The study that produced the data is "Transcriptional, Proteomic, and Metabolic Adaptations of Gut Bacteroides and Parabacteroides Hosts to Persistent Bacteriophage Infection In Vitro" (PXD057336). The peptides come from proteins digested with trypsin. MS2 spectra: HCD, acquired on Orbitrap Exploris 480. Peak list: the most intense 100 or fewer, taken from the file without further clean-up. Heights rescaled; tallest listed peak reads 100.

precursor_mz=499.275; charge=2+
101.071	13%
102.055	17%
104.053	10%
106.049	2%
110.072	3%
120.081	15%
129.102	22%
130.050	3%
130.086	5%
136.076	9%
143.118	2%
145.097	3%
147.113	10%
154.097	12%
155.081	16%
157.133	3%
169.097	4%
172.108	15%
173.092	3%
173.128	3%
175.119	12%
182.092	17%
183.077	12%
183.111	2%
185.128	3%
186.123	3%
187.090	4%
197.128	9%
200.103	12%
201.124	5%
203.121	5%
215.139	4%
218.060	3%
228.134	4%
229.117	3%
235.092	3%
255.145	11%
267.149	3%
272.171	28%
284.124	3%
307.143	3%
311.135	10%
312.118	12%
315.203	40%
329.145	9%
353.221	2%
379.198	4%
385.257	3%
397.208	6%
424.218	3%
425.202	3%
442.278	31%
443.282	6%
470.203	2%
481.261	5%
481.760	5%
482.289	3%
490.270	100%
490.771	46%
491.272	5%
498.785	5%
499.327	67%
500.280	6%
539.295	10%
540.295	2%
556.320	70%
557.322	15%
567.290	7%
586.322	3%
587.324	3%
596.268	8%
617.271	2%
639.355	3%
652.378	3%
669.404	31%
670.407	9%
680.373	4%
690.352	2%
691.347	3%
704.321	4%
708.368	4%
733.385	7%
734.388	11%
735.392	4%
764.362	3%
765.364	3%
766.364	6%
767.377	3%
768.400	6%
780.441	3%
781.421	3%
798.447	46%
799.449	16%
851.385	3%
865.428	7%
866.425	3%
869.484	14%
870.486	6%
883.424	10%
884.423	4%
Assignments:
y1+ +R	175.119
y2+ +P	272.171
y3+ +L	385.257
y4+ +G	442.278
y5+ +N	556.320
y6+ +I	669.404
y7+ +E	798.447
y8+ +A	869.484
b2+ +QA	200.103
b3+ +E	329.145
y2-NH3+	255.145
y5-NH3+	539.295
y6-NH3+	652.378
y7-H2O+	780.441
y7-NH3+	781.421
b2-H2O+	182.092
b2-NH3+	183.077
b3-H2O+	311.135
b3-NH3+	312.118
b4-H2O+	424.218
b4-NH3+	425.202
b6-NH3+	596.268
b7-H2O+	708.368
a1+	101.071
a2+	172.108
precursor-H2O++	490.270
internal-IN	228.134
immonium E	102.055
y4+ isotope	443.282
precursor-H2O++ isotope	490.771
precursor-H2O++ 2nd isotope	491.272
y5-NH3+ isotope	540.295
y5+ isotope	557.322
y6+ isotope	670.407
y7+ isotope	799.449
y8+ isotope	870.486
Possible peptides:
#1 QAEINGLPR (0.75)
#2 QAELNGLPR (0.25)
The sequence fits with Ile and with Leu.
Measured neutral mass: 996.535 Da